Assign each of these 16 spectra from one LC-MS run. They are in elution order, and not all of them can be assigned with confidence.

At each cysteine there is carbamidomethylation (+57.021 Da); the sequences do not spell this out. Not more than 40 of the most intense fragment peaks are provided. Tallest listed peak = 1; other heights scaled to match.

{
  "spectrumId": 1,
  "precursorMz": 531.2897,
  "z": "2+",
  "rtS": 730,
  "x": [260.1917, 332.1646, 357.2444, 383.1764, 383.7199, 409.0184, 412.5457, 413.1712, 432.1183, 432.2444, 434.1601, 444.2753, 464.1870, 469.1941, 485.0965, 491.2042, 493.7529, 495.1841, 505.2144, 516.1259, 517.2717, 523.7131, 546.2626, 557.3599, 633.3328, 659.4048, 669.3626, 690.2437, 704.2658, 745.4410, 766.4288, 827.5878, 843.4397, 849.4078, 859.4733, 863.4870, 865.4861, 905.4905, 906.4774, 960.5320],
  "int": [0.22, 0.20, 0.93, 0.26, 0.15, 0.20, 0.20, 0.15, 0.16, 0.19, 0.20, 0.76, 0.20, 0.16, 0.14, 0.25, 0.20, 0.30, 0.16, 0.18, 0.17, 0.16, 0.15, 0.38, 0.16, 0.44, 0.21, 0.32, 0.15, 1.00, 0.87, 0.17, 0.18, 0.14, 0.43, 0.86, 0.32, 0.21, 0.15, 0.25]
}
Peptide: TTNSTLSPLK (firm, 99%)
Formula: C45H80N12O17
Peak labels:
  260.1917 y2
  357.2444 y3
  444.2753 y4
  505.2144 b5
  557.3599 y5
  745.4410 y7
  859.4733 y8
  960.5320 y9

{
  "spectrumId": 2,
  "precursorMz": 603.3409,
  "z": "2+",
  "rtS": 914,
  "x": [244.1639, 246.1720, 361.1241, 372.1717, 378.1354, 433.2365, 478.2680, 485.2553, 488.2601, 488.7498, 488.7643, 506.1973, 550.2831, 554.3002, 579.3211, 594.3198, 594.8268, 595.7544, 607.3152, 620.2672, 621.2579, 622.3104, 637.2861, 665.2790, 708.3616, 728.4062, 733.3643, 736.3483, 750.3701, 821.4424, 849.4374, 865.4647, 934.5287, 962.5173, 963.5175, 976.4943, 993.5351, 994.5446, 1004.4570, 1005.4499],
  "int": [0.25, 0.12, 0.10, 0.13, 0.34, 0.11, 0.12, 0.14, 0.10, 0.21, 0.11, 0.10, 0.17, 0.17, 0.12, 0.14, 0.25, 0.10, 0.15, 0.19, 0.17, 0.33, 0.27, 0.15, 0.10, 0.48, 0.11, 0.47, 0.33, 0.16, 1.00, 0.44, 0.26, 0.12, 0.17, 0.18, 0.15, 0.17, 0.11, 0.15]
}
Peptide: VLQHEELLPK (firm, 99%)
Formula: C55H92N14O16
Peak labels:
  244.1639 y2
  372.1717 EEL internal
  433.2365 y7^2+
  478.2680 b4
  485.2553 EELL internal
  488.2601 y8-18^2+
  488.7643 y8-17^2+
  579.3211 a5
  594.8268 precursor-17^2+
  607.3152 b5
  708.3616 a6
  728.4062 y6
  736.3483 b6
  821.4424 a7
  849.4374 b7
  865.4647 y7
  934.5287 a8
  962.5173 b8
  976.4943 y8-17
  993.5351 y8
  994.5446 y8 isotope

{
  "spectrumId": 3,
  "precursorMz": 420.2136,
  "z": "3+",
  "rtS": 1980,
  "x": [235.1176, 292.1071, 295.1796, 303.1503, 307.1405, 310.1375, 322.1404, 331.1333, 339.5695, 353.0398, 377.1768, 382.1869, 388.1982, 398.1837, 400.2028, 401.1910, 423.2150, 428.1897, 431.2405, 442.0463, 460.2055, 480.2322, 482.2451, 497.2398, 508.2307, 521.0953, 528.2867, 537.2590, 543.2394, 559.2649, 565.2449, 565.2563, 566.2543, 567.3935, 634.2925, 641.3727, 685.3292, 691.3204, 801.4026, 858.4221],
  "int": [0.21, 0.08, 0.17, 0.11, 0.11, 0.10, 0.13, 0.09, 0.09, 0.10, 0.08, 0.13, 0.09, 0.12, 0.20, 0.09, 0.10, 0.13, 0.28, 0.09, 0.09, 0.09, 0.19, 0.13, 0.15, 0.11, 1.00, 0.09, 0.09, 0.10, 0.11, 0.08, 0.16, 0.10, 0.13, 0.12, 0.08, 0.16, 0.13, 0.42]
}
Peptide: FVGPGCLPHFK (firm, 99%)
Formula: C60H87N15O13S
Peak labels:
  382.1869 PHF internal
  431.2405 y3
  508.2307 CLPH internal
  528.2867 y4
  641.3727 y5
  801.4026 y6
  858.4221 y7

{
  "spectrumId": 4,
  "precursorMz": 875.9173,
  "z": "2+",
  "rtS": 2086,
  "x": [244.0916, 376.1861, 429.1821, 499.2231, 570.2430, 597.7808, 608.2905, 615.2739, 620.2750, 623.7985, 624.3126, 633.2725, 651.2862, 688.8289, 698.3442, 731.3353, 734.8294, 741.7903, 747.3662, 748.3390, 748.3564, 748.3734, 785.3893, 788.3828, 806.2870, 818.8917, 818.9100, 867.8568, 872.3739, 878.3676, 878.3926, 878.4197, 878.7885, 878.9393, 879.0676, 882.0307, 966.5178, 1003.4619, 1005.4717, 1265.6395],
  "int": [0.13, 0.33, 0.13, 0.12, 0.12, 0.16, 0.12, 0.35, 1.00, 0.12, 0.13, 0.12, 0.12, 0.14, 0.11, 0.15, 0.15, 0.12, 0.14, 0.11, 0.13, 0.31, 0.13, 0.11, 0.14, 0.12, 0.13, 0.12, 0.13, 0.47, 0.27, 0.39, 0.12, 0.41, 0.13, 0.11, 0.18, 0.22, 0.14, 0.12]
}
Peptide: DFLEQLQEKPCSTR (good, 90%)
Formula: C74H119N21O26S
Peak labels:
  376.1861 b3
  615.2739 b5-18
  620.2750 y5
  623.7985 y10^2+
  633.2725 b5
  731.3353 y6-17
  748.3734 y6
  1003.4619 b8
  1005.4717 y8

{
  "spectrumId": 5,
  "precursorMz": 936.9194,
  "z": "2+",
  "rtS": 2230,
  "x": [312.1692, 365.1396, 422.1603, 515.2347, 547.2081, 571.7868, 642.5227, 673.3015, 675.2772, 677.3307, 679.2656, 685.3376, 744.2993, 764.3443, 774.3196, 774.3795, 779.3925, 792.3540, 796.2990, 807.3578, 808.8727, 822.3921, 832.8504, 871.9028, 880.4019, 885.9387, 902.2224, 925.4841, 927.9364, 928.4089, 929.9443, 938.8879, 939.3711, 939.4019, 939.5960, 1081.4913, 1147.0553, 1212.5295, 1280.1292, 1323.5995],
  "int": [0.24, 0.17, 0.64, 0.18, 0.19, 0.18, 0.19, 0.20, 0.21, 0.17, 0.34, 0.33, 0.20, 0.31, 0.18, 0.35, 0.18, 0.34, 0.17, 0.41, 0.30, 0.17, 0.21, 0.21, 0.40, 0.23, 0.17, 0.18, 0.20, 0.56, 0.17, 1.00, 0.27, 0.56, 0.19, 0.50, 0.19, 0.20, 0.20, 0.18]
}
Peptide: NSYGQEISGYIDYAHR (good, 90%)
Formula: C82H117N23O28
Peak labels:
  312.1692 y2
  365.1396 b3
  422.1603 b4
  679.2656 b6
  764.3443 a7
  774.3196 b7-18
  774.3795 y6
  792.3540 b7
  928.4089 precursor-17^2+
  1081.4913 y9
  1212.5295 b11
  1323.5995 y11

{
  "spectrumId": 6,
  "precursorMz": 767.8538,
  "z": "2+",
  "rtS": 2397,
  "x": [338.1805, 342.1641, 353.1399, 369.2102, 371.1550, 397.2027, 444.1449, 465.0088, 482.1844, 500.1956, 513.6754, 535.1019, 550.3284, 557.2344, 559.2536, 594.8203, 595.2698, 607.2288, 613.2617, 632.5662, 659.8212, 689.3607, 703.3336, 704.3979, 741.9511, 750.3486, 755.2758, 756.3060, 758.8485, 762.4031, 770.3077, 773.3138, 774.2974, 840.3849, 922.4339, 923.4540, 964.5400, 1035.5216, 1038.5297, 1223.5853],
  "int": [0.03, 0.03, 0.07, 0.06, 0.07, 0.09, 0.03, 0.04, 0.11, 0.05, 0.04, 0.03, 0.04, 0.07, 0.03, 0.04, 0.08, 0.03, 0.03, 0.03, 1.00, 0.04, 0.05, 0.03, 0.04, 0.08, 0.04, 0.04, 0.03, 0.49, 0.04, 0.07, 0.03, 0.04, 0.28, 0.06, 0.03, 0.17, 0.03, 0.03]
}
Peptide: ESPGELCPDVLYR (firm, 99%)
Formula: C66H103N17O23S
Peak labels:
  338.1805 y2
  353.1399 b4-18
  371.1550 b4
  397.2027 PGEL internal
  482.1844 b5-18
  500.1956 b5
  550.3284 y4
  557.2344 PGELC internal
  595.2698 b6-18
  659.8212 y11^2+
  703.3336 y12^2+
  758.8485 precursor-18^2+
  762.4031 y6
  773.3138 b7
  922.4339 y7
  1035.5216 y8

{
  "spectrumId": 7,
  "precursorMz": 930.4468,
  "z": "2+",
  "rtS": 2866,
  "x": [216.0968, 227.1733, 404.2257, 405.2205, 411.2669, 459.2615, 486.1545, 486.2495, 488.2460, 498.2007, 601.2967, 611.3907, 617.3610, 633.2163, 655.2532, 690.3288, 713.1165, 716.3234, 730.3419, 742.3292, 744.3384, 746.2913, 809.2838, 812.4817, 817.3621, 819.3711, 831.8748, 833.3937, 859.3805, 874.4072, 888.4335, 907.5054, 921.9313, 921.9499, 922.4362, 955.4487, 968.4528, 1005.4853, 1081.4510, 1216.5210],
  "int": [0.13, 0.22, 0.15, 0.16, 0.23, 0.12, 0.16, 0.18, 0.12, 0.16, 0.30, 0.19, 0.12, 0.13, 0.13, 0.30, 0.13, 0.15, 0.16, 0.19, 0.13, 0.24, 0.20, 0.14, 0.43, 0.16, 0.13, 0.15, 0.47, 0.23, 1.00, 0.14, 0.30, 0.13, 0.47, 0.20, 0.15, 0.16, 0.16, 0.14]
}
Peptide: LLEMNEELPTHMQFK (good, 90%)
Formula: C82H130N20O25S2
Peak labels:
  227.1733 b2
  404.2257 y3-18
  601.2967 b5
  690.3288 y5
  730.3419 b6
  742.3292 PTHMQF internal
  744.3384 y12-17^2+
  817.3621 y13^2+
  859.3805 b7
  888.4335 y7
  921.9313 precursor-17^2+
  922.4362 precursor-17^2+ isotope

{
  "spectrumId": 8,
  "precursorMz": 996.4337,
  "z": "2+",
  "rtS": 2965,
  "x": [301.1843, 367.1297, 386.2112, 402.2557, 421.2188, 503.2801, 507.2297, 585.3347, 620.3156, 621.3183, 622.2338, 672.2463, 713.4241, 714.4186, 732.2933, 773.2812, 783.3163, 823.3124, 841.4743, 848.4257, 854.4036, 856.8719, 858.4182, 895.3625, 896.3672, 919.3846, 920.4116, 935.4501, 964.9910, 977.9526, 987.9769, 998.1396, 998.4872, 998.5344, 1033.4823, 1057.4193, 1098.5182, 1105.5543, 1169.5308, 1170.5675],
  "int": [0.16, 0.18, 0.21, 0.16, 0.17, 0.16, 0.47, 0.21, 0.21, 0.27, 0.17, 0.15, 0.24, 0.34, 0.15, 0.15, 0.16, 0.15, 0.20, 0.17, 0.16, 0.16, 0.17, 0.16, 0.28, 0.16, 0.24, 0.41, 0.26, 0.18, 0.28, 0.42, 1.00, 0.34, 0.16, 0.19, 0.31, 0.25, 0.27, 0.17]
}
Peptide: FDEATCVAYSDLIQM[Oxidation]GR (good, 90%)
Formula: C84H130N22O30S2
Peak labels:
  507.2297 y4
  620.3156 y5
  823.3124 b7
  848.4257 y7
  856.8719 y15-17^2+
  935.4501 y8
  1057.4193 b9
  1098.5182 y9
  1105.5543 y10-64

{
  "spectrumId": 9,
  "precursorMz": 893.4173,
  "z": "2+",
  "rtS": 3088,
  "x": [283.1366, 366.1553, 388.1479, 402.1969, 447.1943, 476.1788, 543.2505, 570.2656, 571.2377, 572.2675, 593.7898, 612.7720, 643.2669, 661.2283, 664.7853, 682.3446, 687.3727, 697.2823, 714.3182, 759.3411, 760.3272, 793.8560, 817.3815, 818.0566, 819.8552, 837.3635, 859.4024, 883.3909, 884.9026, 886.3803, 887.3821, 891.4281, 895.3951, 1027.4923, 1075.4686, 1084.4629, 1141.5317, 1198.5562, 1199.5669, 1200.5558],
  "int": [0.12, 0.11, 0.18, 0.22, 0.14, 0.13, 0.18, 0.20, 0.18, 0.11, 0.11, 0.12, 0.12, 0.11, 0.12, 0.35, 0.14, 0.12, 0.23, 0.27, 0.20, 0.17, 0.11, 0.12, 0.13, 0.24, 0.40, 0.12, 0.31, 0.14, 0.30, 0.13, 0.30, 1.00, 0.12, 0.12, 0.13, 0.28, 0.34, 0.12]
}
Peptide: ISSNWGNPAFTCLYR (good, 90%)
Formula: C80H116N22O23S
Peak labels:
  283.1366 NPA internal
  402.1969 b4
  570.2656 b5-18
  571.2377 b5-17
  759.3411 b7
  859.4024 y6
  884.9026 precursor-17^2+
  1027.4923 y8
  1141.5317 y9
  1198.5562 y10
  1199.5669 y10 isotope

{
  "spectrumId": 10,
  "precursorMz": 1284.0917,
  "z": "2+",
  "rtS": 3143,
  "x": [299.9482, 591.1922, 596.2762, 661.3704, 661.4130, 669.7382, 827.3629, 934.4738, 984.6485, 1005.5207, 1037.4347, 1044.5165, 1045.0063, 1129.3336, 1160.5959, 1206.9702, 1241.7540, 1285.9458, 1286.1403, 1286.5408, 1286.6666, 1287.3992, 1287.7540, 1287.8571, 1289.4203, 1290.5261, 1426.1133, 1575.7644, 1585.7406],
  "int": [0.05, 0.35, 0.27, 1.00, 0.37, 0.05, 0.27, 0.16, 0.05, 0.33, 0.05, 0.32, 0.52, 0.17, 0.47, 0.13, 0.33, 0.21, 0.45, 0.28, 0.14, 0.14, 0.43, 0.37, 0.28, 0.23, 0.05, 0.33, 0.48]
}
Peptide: YSNDGAALAELEEQAASADKPNFR (tentative, 60%)
Peak labels:
  661.3704 y5
  934.4738 y8
  1005.5207 y9
  1044.5165 y20^2+
  1575.7644 y14

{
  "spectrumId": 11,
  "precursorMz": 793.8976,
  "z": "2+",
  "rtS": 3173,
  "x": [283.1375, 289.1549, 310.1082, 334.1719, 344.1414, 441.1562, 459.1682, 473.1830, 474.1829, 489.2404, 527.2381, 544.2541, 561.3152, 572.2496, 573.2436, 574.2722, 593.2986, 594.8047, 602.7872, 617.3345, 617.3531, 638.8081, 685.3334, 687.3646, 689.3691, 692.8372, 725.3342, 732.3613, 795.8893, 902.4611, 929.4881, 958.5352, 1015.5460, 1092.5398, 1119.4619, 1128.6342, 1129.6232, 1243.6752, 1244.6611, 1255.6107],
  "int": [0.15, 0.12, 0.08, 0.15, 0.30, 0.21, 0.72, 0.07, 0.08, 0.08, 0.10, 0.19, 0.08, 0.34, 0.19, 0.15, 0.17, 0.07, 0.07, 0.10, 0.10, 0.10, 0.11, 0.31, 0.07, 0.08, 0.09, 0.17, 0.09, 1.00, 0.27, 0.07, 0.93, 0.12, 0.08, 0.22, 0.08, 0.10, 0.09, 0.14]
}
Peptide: DEVDILGLDGHIYK (good, 90%)
Formula: C71H111N17O24
Peak labels:
  344.1414 b3
  441.1562 b4-18
  459.1682 b4
  544.2541 a5
  572.2496 b5
  617.3345 y5
  685.3334 b6
  732.3613 y6
  902.4611 y8
  1015.5460 y9
  1128.6342 y10

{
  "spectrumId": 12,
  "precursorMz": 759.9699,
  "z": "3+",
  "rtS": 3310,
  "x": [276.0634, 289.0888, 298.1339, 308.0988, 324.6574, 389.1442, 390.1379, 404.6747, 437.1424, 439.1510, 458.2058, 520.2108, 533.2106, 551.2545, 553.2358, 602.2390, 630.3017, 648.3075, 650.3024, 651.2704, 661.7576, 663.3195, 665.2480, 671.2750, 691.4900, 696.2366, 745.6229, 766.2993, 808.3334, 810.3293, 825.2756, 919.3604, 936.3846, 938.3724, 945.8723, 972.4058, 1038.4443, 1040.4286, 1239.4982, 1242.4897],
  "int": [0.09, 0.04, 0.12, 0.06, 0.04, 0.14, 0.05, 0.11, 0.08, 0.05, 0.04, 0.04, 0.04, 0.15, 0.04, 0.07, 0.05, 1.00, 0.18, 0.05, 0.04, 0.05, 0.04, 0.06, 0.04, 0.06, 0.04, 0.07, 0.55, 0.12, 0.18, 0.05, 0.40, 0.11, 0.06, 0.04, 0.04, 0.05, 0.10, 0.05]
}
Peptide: DCIFCELTDSTQCPGTSMR (firm, 99%)
Formula: C90H144N26O35S4
Peak labels:
  276.0634 b2
  324.6574 y6^2+
  389.1442 b3
  390.1379 TQC internal
  404.6747 y7^2+
  437.1424 FCE internal
  551.2545 y5
  630.3017 y6-18
  648.3075 y6
  661.7576 y12-18^2+
  696.2366 b5
  808.3334 y7
  825.2756 b6
  919.3604 y8-17
  936.3846 y8
  938.3724 b7
  1239.4982 y11

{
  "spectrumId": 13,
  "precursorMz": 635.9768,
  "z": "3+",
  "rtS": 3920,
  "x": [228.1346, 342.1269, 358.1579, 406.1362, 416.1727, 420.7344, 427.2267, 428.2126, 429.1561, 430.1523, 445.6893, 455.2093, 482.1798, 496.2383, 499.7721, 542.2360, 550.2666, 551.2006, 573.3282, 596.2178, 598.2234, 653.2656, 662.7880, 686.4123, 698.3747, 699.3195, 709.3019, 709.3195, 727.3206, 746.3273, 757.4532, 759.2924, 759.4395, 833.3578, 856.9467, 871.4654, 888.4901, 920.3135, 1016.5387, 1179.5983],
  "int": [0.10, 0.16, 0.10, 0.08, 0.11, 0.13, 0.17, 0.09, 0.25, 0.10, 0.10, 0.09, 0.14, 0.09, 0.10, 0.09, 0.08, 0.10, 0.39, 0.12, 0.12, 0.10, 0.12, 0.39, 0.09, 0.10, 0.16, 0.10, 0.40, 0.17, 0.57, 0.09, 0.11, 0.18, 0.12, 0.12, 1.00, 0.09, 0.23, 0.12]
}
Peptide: GQSPEDIYQMALNQALK (good, 90%)
Formula: C82H132N22O28S
Peak labels:
  342.1269 PED internal
  358.1579 EDI internal
  427.2267 ALNQ internal
  429.1561 SPED internal
  455.2093 PEDI internal
  482.1798 b5-17
  573.3282 y5
  596.2178 b6-18
  686.4123 y6
  699.3195 a7
  709.3195 b7-18
  727.3206 b7
  746.3273 PEDIYQ internal
  757.4532 y7
  871.4654 y8-17
  888.4901 y8
  1016.5387 y9
  1179.5983 y10

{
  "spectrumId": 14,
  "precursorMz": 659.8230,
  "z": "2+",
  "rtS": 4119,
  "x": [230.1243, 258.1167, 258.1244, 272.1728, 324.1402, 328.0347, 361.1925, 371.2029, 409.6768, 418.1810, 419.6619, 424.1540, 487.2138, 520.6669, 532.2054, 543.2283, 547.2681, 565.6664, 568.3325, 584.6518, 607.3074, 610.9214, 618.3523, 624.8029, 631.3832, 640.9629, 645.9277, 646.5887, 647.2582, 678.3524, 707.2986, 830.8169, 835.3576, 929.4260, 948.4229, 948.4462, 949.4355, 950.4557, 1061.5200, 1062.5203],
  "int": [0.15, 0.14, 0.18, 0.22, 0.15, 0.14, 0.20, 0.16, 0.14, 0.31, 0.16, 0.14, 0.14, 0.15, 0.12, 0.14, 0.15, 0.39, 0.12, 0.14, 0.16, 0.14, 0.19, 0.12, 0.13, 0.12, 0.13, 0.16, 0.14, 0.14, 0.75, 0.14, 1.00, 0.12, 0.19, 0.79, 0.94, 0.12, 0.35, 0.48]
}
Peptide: AWIIQCWWR (firm, 99%)
Formula: C64H87N17O12S
Peak labels:
  230.1243 a2
  258.1244 b2
  361.1925 y2
  371.2029 b3
  418.1810 y5^2+
  547.2681 y3
  707.2986 y4
  835.3576 y5
  948.4462 y6
  1061.5200 y7

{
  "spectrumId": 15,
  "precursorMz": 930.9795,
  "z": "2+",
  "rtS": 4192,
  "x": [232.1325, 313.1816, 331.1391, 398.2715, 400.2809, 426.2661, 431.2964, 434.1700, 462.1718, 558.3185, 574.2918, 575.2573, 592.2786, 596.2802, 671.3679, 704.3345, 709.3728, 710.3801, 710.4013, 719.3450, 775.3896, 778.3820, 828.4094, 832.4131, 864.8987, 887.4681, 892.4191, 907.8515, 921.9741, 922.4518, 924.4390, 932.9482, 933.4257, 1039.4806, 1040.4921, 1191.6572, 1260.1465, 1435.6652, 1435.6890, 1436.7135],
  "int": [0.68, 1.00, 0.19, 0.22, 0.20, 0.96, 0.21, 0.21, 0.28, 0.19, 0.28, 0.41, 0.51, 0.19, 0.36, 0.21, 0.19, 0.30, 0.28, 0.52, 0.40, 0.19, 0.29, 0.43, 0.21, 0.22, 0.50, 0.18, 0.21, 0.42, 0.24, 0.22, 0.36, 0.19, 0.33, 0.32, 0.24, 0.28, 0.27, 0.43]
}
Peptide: VVNLPADLFNSVM[Oxidation]NVGR (good, 90%)
Formula: C81H133N23O25S
Peak labels:
  313.1816 b3
  398.2715 a4
  426.2661 b4
  575.2573 y5-17
  592.2786 y5
  709.3728 b7
  778.3820 y7
  892.4191 y8
  921.9741 precursor-18^2+
  922.4518 precursor-17^2+
  1039.4806 y9
  1435.6890 y13

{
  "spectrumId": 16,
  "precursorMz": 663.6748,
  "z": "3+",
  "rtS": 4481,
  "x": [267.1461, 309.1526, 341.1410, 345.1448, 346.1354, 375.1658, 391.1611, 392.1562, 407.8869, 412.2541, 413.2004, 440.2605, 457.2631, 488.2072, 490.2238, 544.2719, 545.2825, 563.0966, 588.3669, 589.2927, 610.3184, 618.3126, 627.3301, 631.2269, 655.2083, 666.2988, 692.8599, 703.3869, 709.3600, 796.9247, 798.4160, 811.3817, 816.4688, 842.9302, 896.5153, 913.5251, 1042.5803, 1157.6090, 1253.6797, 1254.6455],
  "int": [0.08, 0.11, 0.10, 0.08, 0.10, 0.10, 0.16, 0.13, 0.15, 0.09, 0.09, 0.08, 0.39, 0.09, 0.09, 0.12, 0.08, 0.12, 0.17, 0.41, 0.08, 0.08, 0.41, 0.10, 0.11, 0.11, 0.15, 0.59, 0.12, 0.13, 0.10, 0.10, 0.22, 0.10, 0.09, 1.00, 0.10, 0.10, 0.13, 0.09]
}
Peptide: VVDGAFFPNEPLDLLSQK (good, 90%)
Formula: C92H141N21O28
Peak labels:
  341.1410 PNE internal
  457.2631 y8^2+
  488.2072 FPNE internal
  588.3669 y5
  589.2927 b6
  627.3301 y11^2+
  666.2988 PNEPLD internal
  703.3869 y6
  816.4688 y7
  896.5153 y8-17
  913.5251 y8
  1042.5803 y9
  1253.6797 y11

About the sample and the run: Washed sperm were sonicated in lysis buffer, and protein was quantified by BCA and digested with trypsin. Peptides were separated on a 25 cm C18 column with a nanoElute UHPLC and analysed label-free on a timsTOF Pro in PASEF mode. Conditions of this sample: organism: Macaca fascicularis; material: sperm. The protease used was trypsin. The mass spectrometer was timsTOF Pro.